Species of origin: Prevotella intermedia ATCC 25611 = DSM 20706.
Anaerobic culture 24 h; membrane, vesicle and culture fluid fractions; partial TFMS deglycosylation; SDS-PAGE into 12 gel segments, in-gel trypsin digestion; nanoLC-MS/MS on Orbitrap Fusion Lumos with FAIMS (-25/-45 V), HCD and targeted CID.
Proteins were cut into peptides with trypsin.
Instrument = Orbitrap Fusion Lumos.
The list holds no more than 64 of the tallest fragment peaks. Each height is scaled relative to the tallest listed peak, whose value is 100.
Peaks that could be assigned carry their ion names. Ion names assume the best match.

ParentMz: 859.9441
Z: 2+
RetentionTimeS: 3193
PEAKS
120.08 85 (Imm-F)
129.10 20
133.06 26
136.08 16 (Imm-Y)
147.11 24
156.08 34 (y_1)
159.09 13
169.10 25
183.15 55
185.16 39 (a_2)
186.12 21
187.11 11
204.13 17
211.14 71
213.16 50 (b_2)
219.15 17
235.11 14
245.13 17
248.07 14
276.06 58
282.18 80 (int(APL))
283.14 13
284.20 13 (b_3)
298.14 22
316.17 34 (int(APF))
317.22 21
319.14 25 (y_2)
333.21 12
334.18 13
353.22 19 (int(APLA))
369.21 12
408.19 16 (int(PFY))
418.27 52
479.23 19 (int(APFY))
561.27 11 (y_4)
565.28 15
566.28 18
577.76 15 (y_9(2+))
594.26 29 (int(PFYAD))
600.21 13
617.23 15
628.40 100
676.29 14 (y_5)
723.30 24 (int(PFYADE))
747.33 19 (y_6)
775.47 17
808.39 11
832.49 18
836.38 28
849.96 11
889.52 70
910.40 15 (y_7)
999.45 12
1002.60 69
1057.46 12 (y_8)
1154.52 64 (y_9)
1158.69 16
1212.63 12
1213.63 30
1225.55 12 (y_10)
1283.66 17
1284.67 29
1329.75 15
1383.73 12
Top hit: LVAPLAPFYADELYH (confidence 99%)
Matched intensity: 38%
Cleavages seen: 11 of 14
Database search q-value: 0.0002
Cleavage: one end was not made by the enzyme
Looks chimeric with: DC(cam)LGNGVLGGFPITGLK/2 at m/z 859.45, with y_1 147.11, b_2 276.06, y_3 317.22, y_4 418.27, b_6 617.23, y_6 628.40, y_7 775.47, y_8 832.49, y_9 889.52, y_10 1002.60, y_12 1158.69, y_14 1329.75